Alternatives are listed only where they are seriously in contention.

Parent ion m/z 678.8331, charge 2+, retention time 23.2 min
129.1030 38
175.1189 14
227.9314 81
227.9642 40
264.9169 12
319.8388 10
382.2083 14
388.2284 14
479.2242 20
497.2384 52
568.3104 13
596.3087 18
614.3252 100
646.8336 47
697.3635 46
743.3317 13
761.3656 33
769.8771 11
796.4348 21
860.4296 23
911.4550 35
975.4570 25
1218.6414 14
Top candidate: VD[Dehydrated]GKDVM[Oxidation]PEVNR
Certainty: probable
Modified residues: dehydration on D2 and oxidation on M7 | Mass error: +1.0 ppm | Cleavages seen: 6 of 11 | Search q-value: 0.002 | Measured neutral mass: 1355.652 Da
Peak identities: 175.1189 (y1 +R), 388.2284 (y3 +VN), 614.3252 (y5 +PE), 761.3656 (y6 +M[Oxidation]), 860.4296 (y7 +V), 975.4570 (y8 +D), 382.2083 (b4), 497.2384 (b5 +D), 596.3087 (b6 +V), 743.3317 (b7 +M[Oxidation]), 697.3635 (y6-64), 796.4348 (y7-64), 911.4550 (y8-64), 479.2242 (b5-18), 568.3104 (a6), 646.8336 (p-64^2+)

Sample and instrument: The study covers Mus musculus and Heterocephalus glaber. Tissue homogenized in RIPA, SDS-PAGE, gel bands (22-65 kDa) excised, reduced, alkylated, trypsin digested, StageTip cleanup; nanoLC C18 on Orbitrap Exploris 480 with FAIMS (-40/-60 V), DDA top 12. Conditions of this sample: extract: in-gel tryptic digest. Protease used: trypsin. MS instrument: Orbitrap Exploris 480 | fragmentation: HCD.